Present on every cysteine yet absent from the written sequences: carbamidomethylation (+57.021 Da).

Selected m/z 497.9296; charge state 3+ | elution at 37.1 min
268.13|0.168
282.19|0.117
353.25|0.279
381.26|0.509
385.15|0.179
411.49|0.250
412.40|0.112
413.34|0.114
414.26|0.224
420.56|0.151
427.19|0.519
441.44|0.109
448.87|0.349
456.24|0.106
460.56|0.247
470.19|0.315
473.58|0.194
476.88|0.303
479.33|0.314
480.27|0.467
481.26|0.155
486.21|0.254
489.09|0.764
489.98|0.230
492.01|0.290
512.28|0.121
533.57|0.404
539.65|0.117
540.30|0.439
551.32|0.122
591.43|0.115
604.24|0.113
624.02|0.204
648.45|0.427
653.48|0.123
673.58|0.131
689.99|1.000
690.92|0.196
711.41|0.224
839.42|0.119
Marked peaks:
y(4)+: 414.26
y(5)+ +H: 551.32
y(6)+ +C: 711.41
y(7)+ +Q: 839.42
y(7)++: 420.56
y(8)++ +L: 476.88
y(9)++ +L: 533.57
y(11)++ +DD: 648.45
b(4)+: 427.19
b(5)+ +L: 540.30
b(6)+ +L: 653.48
b(9)++ +QCH: 539.65
b(11)++ +PA: 624.02
b(12)++ +V: 673.58
a(5)+: 512.28
precursor-H2O+++: 492.01
First choice: (+26)-LGDDLLQCHPAVK
How sure: 75%

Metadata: Note that the data were acquired on Orbitrap Fusion ETD with CID fragmentation. Expect fragment mass errors of up to 0.5 m/z. Source: synthetic peptides.